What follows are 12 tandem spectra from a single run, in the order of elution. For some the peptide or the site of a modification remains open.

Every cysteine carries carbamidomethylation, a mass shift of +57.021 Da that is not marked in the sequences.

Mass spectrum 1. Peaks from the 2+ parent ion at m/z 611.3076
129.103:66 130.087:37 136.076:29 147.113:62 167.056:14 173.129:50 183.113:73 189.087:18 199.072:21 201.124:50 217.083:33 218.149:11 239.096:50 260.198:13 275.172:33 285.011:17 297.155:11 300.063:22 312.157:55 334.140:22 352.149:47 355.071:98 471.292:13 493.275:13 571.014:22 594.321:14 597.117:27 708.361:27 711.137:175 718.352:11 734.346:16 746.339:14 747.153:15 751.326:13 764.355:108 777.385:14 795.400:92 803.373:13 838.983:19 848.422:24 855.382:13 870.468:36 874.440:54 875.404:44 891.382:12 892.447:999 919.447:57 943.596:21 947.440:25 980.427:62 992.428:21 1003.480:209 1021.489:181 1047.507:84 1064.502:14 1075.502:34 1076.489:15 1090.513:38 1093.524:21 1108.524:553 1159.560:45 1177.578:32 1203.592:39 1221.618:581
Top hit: no peptide assigned
Measured neutral mass: 1220.601 Da

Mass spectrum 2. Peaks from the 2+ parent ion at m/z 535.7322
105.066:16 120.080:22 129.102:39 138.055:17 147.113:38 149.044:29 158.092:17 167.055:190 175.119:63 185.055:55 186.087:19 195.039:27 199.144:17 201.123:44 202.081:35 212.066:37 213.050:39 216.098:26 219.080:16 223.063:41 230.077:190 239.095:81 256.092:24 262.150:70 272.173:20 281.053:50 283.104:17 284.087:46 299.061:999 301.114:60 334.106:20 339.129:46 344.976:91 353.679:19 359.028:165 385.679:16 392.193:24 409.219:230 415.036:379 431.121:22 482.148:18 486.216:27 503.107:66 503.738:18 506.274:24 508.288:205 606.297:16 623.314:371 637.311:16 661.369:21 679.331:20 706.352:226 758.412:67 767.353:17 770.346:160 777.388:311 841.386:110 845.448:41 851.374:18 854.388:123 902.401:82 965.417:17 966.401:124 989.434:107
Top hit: DNAM[Oxidation]DVFSR, 75% / anything else, 25%
Measured neutral mass: 1069.450 Da
Annotation:
120.080 imm(F)
158.092 y1-NH3
175.119 y1
202.081 a2
212.066 b2-H2O
213.050 b2-NH3
230.077 b2
262.150 y2
283.104 b3-H2O
284.087 b3-NH3
301.114 b3
334.106 int. AM[Oxidation]D
353.679 y6-CH4SO++
385.679 y6++
392.193 y3-NH3
409.219 y3
431.121 b4-NH3
508.288 y4
623.314 y5
706.352 y6-CH4SO
770.346 y6
777.388 y7-CH4SO
841.386 y7

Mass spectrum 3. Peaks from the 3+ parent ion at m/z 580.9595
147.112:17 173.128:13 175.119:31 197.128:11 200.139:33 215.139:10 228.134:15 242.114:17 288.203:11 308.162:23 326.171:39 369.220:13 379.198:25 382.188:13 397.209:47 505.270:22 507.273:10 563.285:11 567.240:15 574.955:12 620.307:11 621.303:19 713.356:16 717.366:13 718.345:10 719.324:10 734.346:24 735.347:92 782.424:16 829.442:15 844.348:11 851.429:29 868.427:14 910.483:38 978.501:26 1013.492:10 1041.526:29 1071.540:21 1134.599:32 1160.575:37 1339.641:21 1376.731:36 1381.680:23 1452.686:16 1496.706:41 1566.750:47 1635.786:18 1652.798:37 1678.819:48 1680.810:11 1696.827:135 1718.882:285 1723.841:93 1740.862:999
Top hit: NLDIERPTYTNLNR with a sodium ion in place of a proton (+21.982 Da) (unlocalised), 40% / anything else, 60%
Measured neutral mass: 1739.857 Da
Annotation:
175.119 y1
200.139 a2
228.134 b2
382.188 b6++
574.955 prec-H2O+++
718.345 b12-NH3++
978.501 y8
1134.599 y9
1376.731 y11
1496.706 y12-NH3
1566.750 b13
1740.862 prec

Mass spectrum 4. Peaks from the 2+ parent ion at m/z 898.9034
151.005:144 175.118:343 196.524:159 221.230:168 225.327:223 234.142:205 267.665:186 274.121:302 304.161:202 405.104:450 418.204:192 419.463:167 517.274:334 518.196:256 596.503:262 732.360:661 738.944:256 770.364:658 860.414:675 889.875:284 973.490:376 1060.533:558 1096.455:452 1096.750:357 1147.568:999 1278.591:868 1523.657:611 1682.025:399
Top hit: LCEDMSSLQSQVNER picked at isotope +1, 99%
Chemical formula: C70H118N22O29S2
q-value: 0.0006
Protein: Dynein regulatory complex protein 1/2 N-terminal domain-containing protein (g.22132, A0A1B6H2H7)
Measured neutral mass: 1795.792 Da (M+1 peak)
Annotation:
175.118 y1
274.121 b2
304.161 y2
405.104 int. CED
418.204 y3
517.274 y4
518.196 b4
732.360 y6
860.414 y7
889.875 prec-NH3++
973.490 y8
1060.533 y9
1147.568 y10
1278.591 y11

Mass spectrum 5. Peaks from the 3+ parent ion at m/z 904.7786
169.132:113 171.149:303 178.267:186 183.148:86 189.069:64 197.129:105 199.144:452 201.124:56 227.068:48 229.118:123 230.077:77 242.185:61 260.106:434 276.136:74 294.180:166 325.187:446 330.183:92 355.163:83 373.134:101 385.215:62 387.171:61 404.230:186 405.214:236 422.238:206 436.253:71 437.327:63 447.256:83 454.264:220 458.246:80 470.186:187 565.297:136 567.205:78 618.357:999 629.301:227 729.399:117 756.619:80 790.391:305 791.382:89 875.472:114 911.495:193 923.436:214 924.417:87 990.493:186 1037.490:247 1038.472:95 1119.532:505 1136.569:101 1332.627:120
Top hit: VVMQPIKN[Deamidated]PGAEDNVEDEQPVQFK, 85% / anything else, 15%
Chemical formula: C118H186N30O41S
Protein: DUF4776 domain-containing protein (g.10881, A0A1B6GNJ3)
Measured neutral mass: 2711.314 Da
Annotation:
169.132 int. PV-CO
171.149 a2
197.129 int. PV
199.144 b2
201.124 int. VE-CO
229.118 int. VE
230.077 int. DN
242.185 int. IK
260.106 int. MQ
294.180 y2
325.187 int. QPV
330.183 b3
355.163 int. EQP
373.134 int. DEQ
404.230 y3-H2O
405.214 y3-NH3
422.238 y3
447.256 b8-H2O++
454.264 int. PIKN[Deamidated]
458.246 b4
470.186 int. DEQP
618.357 y5
729.399 y6-NH3
875.472 y7
911.495 b8
990.493 y8
1119.532 y9
1332.627 y11

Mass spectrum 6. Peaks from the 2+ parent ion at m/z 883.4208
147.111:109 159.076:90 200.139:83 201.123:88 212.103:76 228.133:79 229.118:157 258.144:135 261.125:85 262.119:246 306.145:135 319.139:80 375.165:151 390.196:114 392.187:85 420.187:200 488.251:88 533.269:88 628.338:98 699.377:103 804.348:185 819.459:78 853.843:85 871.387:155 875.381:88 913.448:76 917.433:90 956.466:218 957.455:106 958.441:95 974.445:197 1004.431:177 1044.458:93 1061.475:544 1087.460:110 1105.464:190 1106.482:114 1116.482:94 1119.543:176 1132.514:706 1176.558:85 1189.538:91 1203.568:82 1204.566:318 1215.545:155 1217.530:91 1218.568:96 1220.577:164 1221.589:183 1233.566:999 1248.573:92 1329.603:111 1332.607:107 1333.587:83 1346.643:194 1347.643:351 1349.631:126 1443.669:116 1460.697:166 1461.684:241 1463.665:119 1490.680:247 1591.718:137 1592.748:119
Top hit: no peptide assigned
Measured neutral mass: 1764.827 Da

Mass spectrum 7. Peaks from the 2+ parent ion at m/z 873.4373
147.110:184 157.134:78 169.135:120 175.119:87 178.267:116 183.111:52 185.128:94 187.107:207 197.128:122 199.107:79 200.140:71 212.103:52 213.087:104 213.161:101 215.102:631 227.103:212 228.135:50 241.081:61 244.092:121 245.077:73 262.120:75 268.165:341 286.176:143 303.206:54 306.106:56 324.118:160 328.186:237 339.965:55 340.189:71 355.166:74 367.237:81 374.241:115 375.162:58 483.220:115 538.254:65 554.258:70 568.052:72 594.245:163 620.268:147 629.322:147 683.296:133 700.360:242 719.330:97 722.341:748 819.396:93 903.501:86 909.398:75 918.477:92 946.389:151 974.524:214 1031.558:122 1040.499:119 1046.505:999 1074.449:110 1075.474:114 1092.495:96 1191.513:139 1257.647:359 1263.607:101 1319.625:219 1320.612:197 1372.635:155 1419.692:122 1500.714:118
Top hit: DVLVGGLSPADPNDAGVK and a sodium ion in place of a proton (+21.982 Da), position not fixed by the fragments, 90%
Measured neutral mass: 1744.860 Da
Annotation:
147.110 y1
187.107 a2
215.102 b2
228.135 int. GGL
244.092 int. DAG
286.176 y3-NH3
303.206 y3
306.106 int. PAD[Cation:Na]
328.186 b3
374.241 y4
554.258 int. PNDAGV
700.360 y7
1046.505 b11
1075.474 y11-NH3
1092.495 y11
1319.625 y14
1372.635 b14
1500.714 b16

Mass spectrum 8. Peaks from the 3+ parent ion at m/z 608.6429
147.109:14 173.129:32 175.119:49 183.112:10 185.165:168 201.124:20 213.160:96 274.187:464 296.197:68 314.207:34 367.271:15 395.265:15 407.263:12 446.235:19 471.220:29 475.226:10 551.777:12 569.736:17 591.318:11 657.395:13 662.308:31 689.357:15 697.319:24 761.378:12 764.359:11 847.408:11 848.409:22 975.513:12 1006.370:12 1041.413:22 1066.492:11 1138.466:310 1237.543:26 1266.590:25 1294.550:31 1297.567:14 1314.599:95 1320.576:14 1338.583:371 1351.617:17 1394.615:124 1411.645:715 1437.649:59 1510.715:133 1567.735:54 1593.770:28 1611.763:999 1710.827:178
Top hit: IVTVPPFAESVSEGDVR with a sodium ion in place of a proton (+21.982 Da) (unlocalised), 90%
Protein: Dihydrolipoyllysine-residue succinyltransferase component of 2-oxoglutarate dehydrogenase complex, mitochondrial (g.42201, A0A1B6GT63)
Measured neutral mass: 1822.907 Da
Annotation:
173.129 int. VT-CO
175.119 y1
183.112 int. VT-H2O
185.165 a2
201.124 int. VT
213.160 b2
274.187 y2
296.197 b3-H2O
314.207 b3
395.265 b4-H2O
446.235 y4
662.308 y6
697.319 y13-H2O++
761.378 y7
847.408 y16-NH3++
848.409 y8
1297.567 y12-NH3
1314.599 y12
1394.615 y13-NH3
1411.645 y13
1510.715 y14
1611.763 y15
1710.827 y16

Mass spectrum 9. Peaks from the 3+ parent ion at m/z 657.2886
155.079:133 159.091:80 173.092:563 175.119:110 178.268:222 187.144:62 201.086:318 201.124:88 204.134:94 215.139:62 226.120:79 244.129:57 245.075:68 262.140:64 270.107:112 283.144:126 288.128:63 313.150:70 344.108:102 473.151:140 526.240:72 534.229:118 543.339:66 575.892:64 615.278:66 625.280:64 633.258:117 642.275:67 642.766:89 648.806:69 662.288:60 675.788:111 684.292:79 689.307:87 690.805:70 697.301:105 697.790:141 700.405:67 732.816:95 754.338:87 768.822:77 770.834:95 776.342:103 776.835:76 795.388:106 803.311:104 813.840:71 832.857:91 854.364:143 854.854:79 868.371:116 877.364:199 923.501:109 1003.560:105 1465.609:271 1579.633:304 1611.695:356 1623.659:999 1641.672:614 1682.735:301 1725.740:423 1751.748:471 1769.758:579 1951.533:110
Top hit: AESAAEGATLGVWYYTDK plus a calcium ion in place of two protons (+37.947 Da), site not determined, 35% / anything else, 65%
Measured neutral mass: 1968.844 Da
Annotation:
159.091 imm(W)
173.092 a2
201.086 b2
244.129 y2-H2O
262.140 y2
270.107 b3-H2O
526.240 y4
689.307 y5
770.834 y13++
832.857 y15-H2O++
1611.695 y14
1682.735 y15
1751.748 y16-H2O
1769.758 y16

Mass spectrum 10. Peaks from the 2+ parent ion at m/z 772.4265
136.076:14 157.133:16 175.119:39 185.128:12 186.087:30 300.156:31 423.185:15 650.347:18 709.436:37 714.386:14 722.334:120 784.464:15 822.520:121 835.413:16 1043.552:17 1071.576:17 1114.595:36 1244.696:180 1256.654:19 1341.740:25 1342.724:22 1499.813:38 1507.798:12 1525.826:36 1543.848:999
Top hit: ALDLATDLPPLGGIR with a sodium ion in place of a proton (+21.982 Da); the site is not settled, 40% / anything else, 60%
Measured neutral mass: 1542.838 Da
Annotation:
157.133 a2
175.119 y1
185.128 b2
300.156 b3
423.185 int. LATD[Cation:Na]
709.436 y7
722.334 b7
822.520 y8
835.413 b8
1043.552 y10-NH3
1114.595 y11-NH3
1244.696 y12
1256.654 b13
1543.848 prec

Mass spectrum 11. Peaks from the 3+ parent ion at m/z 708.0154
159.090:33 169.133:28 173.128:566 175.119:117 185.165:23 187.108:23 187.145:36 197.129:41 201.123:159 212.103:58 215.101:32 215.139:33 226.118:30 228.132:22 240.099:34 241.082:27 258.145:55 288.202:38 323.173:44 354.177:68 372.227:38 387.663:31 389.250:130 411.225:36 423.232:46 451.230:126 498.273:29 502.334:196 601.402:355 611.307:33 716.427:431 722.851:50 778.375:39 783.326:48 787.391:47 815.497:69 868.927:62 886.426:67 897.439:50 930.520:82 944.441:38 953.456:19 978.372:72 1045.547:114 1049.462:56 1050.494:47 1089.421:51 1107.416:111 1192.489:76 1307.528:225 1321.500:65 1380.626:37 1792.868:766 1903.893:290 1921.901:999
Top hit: SLEGYQTLYDDVDVITIR with a sodium ion in place of a proton (+21.982 Da); the site is not settled, 90%
Protein: isocitrate dehydrogenase (NAD(+)) (g.35373, A0A1B6EX06)
Measured neutral mass: 2121.024 Da
Annotation:
173.128 a2
175.119 y1
187.108 int. DV-CO
187.145 int. TL-CO
197.129 int. TL-H2O
201.123 b2
215.101 int. DV
215.139 int. TL
288.202 y2
372.227 y3-NH3
389.250 y3
502.334 y4
601.402 y5
716.427 y6
778.375 y13-NH3++
815.497 y7
930.520 y8
1050.494 y9-NH3
1307.528 b11
1792.868 y15
1903.893 y16-H2O
1921.901 y16

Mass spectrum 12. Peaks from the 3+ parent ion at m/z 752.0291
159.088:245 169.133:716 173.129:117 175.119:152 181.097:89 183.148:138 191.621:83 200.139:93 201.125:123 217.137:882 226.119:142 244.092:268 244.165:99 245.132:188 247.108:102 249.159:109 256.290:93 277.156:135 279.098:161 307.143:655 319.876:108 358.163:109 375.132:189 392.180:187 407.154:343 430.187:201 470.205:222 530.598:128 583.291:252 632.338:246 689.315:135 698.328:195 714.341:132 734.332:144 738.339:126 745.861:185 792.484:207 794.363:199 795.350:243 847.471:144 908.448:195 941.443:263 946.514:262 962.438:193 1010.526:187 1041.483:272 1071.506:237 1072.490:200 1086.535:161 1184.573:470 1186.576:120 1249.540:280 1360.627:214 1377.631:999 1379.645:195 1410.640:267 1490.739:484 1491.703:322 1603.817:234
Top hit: IMQDYLIGGTVTLEDLYCK plus a sodium ion in place of a proton (+21.982 Da), site not determined, 90%
Measured neutral mass: 2253.065 Da
Annotation:
217.137 a2
245.132 b2
307.143 y2
375.132 int. MQD
392.180 int. DYL
407.154 int. QDY
470.205 y3
583.291 y4
689.315 y12++
698.328 y5
745.861 y13++
941.443 y16++
962.438 y7
1360.627 y12-NH3
1377.631 y12
1490.739 y13
1603.817 y14

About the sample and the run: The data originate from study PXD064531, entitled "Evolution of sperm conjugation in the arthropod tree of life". Recorded for this sample: organism: Cuerna striata; material: spermatostyles (pooled from several males); extract: SDS-PAGE gel slice, in-gel tryptic digest; fraction: gel slice 3. Protease: trypsin. The instrument in this experiment was Orbitrap Fusion Lumos.